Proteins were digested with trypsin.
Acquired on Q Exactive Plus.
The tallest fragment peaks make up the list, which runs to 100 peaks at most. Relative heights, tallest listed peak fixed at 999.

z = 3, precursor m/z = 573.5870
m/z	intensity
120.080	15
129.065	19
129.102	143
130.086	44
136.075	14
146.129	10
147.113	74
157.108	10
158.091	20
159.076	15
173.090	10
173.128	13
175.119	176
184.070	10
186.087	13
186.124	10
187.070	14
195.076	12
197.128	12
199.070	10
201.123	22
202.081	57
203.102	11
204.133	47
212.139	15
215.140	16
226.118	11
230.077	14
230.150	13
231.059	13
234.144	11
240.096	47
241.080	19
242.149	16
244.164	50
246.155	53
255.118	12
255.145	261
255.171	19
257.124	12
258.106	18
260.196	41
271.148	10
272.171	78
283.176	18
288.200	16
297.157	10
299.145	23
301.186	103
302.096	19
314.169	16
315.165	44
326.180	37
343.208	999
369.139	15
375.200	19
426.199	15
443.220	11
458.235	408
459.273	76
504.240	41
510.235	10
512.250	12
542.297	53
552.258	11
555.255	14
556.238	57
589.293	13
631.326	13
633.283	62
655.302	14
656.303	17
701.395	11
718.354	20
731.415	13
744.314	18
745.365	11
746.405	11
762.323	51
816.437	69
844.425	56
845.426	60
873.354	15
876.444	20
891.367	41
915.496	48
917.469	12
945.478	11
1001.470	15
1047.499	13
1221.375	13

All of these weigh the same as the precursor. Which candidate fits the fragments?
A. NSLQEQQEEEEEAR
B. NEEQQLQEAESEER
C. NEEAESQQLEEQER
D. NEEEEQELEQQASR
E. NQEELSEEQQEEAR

Answer: A
Count of matched b and y ions: 10 for A, 1 for B, 1 for C, 2 for D and 4 for E.

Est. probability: 99%
Ions assigned: {"175.119": "y1", "633.283": "y5", "202.081": "b2", "246.155": "y2", "762.323": "y6", "315.165": "b3", "891.367": "y7", "504.240": "y4", "158.091": "y1-NH3", "375.200": "y3", "744.314": "y6-H2O", "873.354": "y7-H2O", "426.199": "b4-NH3", "443.220": "b4", "157.108": "y1-H2O", "297.157": "b3-H2O", "184.070": "b2-H2O"}